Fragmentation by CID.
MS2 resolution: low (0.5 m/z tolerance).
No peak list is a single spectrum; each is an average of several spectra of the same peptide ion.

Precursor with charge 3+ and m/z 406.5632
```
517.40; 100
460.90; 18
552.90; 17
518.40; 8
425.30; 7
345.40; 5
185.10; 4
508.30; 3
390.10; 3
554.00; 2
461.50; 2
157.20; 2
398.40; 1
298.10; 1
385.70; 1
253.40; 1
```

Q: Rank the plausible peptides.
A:
- LALAASHELHR [confident, 99%]

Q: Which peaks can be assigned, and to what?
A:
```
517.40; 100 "y9^2"
460.90; 18 "y8^2"
552.90; 17 "y10^2"
518.40; 8 "unknown"
425.30; 7 "unknown"
345.40; 5 "y9^3"
185.10; 4 "b2"
508.30; 3 "y9-H2O^2"
390.10; 3 "y6^2"
554.00; 2 "unknown"
461.50; 2 "unknown"
157.20; 2 "unknown"
398.40; 1 "unknown"
298.10; 1 "b3"
385.70; 1 "unknown"
253.40; 1 "unknown"
```

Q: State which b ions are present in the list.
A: b2 and b3.

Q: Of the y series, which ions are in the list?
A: y6, y8, y9 and y10.

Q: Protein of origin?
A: 3-oxoadipyl-CoA/3-oxo-5,6-dehydrosuberyl-CoA thiolase (paaJ, P0C7L2), residues 366 to 376.